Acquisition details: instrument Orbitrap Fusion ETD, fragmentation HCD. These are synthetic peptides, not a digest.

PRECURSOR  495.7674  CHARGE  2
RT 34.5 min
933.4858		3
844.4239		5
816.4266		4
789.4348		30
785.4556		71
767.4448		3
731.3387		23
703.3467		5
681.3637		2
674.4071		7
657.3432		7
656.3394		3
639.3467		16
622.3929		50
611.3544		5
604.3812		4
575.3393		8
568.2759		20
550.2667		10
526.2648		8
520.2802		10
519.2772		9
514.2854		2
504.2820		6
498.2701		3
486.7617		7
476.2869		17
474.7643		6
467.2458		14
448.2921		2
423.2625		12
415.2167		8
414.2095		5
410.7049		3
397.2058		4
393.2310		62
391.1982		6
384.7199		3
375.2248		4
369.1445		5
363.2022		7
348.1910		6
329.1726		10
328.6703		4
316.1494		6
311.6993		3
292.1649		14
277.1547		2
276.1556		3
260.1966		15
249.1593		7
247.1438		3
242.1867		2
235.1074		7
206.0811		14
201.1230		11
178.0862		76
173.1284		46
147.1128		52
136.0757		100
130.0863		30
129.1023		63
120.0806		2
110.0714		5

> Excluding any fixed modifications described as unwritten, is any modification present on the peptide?
Yep: acetylation on the N-terminus.

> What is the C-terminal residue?
Lysine [K].

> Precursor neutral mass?
Applying (m/z − 1.00728) × 2 yields 989.520 Da.

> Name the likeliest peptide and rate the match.
#1 (ac)-YYKAYLK (prob. 85%)

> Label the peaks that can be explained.
129.10 y1-H2O, 130.09 y1-NH3, 136.08 imm. Y, 147.11 y1, 178.09 a1, 206.08 b1, 235.11 int(AY), 242.19 y2-H2O, 249.16 int(YL-CO), 260.20 y2, 277.15 int(YL), 292.16 int(YK), 311.70 y5^2+, 348.19 int(AYL), 363.20 int(YKA), 369.14 b2, 384.72 y6-NH3^2+, 393.23 y6^2+, 423.26 y3, 476.29 y4-H2O, 486.76 precursor-H2O^2+, 526.26 int(YKAY), 550.27 b4-H2O, 568.28 b4, 622.39 y5, 703.35 a5, 731.34 b5, 785.46 y6, 816.43 a6, 844.42 b6